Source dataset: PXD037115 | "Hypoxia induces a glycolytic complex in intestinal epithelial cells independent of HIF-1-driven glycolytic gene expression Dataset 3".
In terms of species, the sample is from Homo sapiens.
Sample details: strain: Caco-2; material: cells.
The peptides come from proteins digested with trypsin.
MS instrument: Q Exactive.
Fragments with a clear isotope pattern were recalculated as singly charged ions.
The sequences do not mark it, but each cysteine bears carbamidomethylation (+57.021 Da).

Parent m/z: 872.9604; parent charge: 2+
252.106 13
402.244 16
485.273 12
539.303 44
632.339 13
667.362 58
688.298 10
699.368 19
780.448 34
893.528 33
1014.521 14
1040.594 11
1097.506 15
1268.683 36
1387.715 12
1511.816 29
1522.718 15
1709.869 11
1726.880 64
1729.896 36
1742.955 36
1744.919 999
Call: FSLENNFLLQHNIR
Match probability: 99%
Monoisotopic mass: 1743.9057 Da; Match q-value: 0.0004; Source protein: Signal transducer and activator of transcription 1-alpha/beta (STAT1, P42224); Protein positions: 71-84; Organism: Homo sapiens; Order not shown by the fragments: F1-L3, N12-R14
Peaks accounted for:
* 402.244 = y3
* 539.303 = y4
* 667.362 = y5
* 780.448 = y6
* 893.528 = y7
* 1040.594 = y8
* 1268.683 = y10
* 699.368 = y11(2+)
* 688.298 = b6-17
* 1744.919 = parent